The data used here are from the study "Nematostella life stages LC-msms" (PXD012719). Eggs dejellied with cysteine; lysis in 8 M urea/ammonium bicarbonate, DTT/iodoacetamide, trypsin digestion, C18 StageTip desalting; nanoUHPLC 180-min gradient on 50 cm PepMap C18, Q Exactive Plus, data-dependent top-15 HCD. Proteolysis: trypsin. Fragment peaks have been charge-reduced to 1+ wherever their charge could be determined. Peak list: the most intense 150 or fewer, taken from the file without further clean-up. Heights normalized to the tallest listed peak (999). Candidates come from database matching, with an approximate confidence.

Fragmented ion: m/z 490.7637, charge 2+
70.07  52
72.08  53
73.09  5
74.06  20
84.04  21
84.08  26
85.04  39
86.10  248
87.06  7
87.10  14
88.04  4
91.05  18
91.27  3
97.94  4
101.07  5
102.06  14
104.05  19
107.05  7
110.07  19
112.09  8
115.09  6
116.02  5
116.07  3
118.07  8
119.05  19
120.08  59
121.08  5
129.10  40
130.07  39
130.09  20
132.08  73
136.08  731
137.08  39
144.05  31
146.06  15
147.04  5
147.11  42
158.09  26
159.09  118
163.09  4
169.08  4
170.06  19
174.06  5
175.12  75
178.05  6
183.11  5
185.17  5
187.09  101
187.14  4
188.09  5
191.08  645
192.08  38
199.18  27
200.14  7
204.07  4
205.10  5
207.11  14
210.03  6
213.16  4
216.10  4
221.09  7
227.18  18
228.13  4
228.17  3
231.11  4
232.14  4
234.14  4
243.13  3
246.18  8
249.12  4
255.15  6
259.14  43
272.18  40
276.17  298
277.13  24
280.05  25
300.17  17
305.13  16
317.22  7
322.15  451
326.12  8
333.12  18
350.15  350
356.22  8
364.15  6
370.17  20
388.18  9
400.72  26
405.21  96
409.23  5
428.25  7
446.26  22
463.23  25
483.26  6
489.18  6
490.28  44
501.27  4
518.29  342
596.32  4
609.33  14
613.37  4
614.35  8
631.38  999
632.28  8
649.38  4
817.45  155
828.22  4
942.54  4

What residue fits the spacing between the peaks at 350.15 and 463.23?
Spacing 113.08 -> leucine or isoleucine (L/I), residue mass 113.08.

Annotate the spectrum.
- 175.12: y1 +R
- 276.17: y2 +T
- 405.21: y3 +E
- 518.29: y4 +I
- 631.38: y5 +L
- 817.45: y6 +W
- 409.23: y6 2+
- 350.15: b2 +YW
- 463.23: b3 +L
- 158.09: y1-NH3
- 259.14: y2-NH3
- 388.18: y3-NH3
- 613.37: y5-H2O
- 614.35: y5-NH3
- 400.72: y6-NH3 2+
- 322.15: a2
- 199.18: int. LI-CO
- 227.18: int. LI
- 272.18: int. WL-CO
- 300.17: int. WL
- 356.22: int. LIE
- 74.06: imm. T
- 84.04: imm. E-H2O
- 86.10: imm. L/I
- 102.06: imm. E
- 112.09: imm. R-NH3
- 136.08: imm. Y
- 159.09: imm. W
- 87.10: imm. L/I 13C
- 137.08: imm. Y 13C

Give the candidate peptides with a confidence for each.
- YWLIETR - firm

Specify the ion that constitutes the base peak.
m/z 631.38 is labelled y5, which refers to the last 5 residues (LIETR), charge 1+.